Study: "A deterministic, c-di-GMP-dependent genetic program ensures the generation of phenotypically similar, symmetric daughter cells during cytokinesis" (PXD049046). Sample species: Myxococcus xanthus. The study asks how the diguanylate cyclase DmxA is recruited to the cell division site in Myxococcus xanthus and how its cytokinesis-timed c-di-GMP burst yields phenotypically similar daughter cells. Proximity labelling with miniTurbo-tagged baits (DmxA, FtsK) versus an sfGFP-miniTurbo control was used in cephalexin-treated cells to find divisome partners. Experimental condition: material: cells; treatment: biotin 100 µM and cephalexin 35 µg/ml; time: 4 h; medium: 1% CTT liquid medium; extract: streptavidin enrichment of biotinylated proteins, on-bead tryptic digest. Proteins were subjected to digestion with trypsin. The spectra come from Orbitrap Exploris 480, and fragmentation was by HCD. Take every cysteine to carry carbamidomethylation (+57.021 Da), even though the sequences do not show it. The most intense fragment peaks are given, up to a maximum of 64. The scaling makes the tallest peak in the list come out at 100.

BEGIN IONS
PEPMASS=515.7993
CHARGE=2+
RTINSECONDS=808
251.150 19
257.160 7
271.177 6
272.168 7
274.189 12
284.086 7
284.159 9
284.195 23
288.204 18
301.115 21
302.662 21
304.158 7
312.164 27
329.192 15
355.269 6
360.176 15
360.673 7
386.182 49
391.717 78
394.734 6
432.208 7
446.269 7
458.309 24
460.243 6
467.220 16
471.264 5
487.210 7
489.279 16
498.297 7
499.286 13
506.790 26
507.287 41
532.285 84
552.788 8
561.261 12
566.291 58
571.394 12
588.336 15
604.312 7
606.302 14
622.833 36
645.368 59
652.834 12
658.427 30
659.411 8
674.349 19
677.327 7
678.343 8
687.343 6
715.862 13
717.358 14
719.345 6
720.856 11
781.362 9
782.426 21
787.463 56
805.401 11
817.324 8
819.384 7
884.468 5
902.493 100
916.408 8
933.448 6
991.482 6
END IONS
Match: KDESIAIVR, probability 99%
Calculated mass: 1029.5819 Da; Mass error: +2.1 ppm; Intensity explained: 27%
What each peak is:
y2 274.189
y4 458.309
y5 571.394
y6 658.427
y7 787.463
y8 902.493
y2-NH3 257.160
p-H2O^2+ 506.790
p-NH3^2+ 507.287
int. AIV 284.195